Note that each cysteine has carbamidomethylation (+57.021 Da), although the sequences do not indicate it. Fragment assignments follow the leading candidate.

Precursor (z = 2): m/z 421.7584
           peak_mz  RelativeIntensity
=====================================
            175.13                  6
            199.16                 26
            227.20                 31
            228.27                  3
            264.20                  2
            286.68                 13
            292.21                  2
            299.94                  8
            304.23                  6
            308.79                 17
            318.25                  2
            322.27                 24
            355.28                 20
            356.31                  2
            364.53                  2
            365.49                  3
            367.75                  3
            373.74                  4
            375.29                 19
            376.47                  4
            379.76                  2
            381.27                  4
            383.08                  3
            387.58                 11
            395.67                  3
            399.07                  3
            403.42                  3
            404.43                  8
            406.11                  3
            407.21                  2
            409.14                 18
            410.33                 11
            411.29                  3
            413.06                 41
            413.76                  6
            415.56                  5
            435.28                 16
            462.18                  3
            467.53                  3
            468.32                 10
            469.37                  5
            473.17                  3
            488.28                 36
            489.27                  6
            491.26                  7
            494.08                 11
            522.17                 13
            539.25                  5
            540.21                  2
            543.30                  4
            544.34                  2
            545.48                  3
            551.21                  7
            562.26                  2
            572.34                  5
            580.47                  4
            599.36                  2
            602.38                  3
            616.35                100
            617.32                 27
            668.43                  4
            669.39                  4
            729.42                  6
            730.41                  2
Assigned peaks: 175.13 [y(1)], 304.23 [y(2)], 375.29 [y(3)], 488.28 [y(4)], 616.35 [y(5)], 308.79 [y(5)^2], 729.42 [y(6)], 227.20 [b(2)], 355.28 [b(3)], 468.32 [b(4)], 668.43 [b(6)], 599.36 [y(5)-17], 199.16 [a(2)], 413.06 [precursor-18^2], 356.31 [b(3)+i], 376.47 [y(3)+i], 489.27 [y(4)+i], 617.32 [y(5)+i], 730.41 [y(6)+i]
Candidate: ILQLAER
Assignment confidence: probable, 95%
Next best: none found
Elemental formula: C37H67N11O11; Theoretical neutral mass: 841.5022 Da; Matched intensity: 59%; Precursor neutral mass: 841.502 Da

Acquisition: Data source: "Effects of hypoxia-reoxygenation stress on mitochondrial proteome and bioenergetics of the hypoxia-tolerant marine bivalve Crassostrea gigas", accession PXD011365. The sample material stems from Magallana gigas. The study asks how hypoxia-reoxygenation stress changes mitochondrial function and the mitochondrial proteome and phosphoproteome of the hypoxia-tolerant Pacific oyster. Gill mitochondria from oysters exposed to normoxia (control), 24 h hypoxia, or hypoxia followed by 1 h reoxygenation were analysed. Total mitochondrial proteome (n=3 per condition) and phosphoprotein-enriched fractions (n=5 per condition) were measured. The sample: material: gill mitochondria; extract: phosphoprotein-enriched mitochondrial proteins. The enzyme used for digestion was trypsin. The fragment scans are low resolution (about ±0.5 m/z).